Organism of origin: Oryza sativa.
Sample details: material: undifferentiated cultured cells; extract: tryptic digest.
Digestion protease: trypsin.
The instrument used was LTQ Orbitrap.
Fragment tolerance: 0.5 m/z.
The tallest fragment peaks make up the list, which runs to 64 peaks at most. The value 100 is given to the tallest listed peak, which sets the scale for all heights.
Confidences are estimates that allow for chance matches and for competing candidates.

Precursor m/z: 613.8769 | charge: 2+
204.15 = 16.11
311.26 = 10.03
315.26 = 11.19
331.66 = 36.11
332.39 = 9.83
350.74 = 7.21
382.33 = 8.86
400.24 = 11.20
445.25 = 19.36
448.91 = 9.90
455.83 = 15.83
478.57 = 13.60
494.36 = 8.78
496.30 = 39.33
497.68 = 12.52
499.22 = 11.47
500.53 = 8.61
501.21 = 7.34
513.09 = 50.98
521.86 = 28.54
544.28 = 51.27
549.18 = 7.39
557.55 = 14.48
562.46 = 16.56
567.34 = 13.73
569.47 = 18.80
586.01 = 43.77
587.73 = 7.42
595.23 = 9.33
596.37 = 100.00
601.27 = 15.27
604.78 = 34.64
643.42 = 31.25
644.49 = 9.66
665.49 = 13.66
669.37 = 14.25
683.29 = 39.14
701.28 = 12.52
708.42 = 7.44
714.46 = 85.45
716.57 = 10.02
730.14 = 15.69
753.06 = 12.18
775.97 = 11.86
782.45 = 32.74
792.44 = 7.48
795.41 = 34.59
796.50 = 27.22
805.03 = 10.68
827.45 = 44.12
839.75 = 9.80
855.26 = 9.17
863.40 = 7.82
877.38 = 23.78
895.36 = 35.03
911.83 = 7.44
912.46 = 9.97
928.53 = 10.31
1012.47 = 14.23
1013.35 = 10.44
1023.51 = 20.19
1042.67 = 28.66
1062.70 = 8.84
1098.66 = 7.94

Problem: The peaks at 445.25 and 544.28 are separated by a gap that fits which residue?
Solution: Observed 99.03, residue mass 99.07, matched to valine (V).

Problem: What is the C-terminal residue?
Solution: Lysine, symbol K.

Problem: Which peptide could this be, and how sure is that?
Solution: LASQIAVVLQGK
How sure: confident, 99%

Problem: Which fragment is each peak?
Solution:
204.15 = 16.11 y2
311.26 = 10.03 ?
315.26 = 11.19 ?
331.66 = 36.11 ?
332.39 = 9.83 y3
350.74 = 7.21 ?
382.33 = 8.86 ?
400.24 = 11.20 b4
445.25 = 19.36 y4
448.91 = 9.90 ?
455.83 = 15.83 ?
478.57 = 13.60 y9++
494.36 = 8.78 ?
496.30 = 39.33 b5-NH3
497.68 = 12.52 ?
499.22 = 11.47 ?
500.53 = 8.61 ?
501.21 = 7.34 ?
513.09 = 50.98 b5
521.86 = 28.54 y10++
544.28 = 51.27 y5
549.18 = 7.39 ?
557.55 = 14.48 y11++
562.46 = 16.56 ?
567.34 = 13.73 b6-NH3
569.47 = 18.80 ?
586.01 = 43.77 ?
587.73 = 7.42 ?
595.23 = 9.33 ?
596.37 = 100.00 ?
601.27 = 15.27 ?
604.78 = 34.64 prec-H2O++
643.42 = 31.25 y6
644.49 = 9.66 y6 M+1
665.49 = 13.66 b7-H2O
669.37 = 14.25 ?
683.29 = 39.14 b7
701.28 = 12.52 ?
708.42 = 7.44 ?
714.46 = 85.45 y7
716.57 = 10.02 ?
730.14 = 15.69 ?
753.06 = 12.18 ?
775.97 = 11.86 ?
782.45 = 32.74 b8
792.44 = 7.48 ?
795.41 = 34.59 ?
796.50 = 27.22 ?
805.03 = 10.68 ?
827.45 = 44.12 y8
839.75 = 9.80 ?
855.26 = 9.17 ?
863.40 = 7.82 ?
877.38 = 23.78 b9-H2O
895.36 = 35.03 b9
911.83 = 7.44 ?
912.46 = 9.97 ?
928.53 = 10.31 ?
1012.47 = 14.23 ?
1013.35 = 10.44 ?
1023.51 = 20.19 b10
1042.67 = 28.66 y10
1062.70 = 8.84 b11-H2O
1098.66 = 7.94 ?

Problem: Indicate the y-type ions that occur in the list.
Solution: y2, y3, y4, y5, y6, y7, y8, y9, y10 and y11.

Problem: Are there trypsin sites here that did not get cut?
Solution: Missed cleavages: none.

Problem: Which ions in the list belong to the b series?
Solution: b4, b5, b7, b8, b9 and b10.

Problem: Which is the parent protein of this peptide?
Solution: Transmembrane 9 superfamily member (OsJ_26137, B9FZ73), residues 677 to 688; number of other genes with the same peptide: 6.